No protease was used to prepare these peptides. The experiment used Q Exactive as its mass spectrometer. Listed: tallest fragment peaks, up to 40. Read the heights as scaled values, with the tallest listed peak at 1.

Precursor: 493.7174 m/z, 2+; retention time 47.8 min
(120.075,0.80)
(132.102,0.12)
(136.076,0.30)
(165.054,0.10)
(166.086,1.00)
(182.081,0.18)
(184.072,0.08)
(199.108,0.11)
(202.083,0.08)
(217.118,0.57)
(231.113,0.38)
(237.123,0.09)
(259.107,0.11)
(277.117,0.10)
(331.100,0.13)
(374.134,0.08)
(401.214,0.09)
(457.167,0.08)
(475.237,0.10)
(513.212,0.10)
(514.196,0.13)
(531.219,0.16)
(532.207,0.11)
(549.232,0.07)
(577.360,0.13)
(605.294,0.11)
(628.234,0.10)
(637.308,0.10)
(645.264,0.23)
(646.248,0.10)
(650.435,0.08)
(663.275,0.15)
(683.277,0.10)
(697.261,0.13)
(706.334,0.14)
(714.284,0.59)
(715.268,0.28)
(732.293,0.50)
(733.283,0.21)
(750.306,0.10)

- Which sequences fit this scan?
  QFDGTNSAF
Estimated confidence: confident

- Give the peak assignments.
  y1 = 166.086 | b7-H2O = 732.293 | b6-H2O = 645.264 | b7-NH3 = 733.283 | b5-H2O = 531.219 | b6 = 663.275 | b5-NH3 = 532.207 | b2-NH3 = 259.107 | b7 = 750.306 | b6-NH3 = 646.248 | y2 = 237.123 | b3-NH3 = 374.134 | b5 = 549.232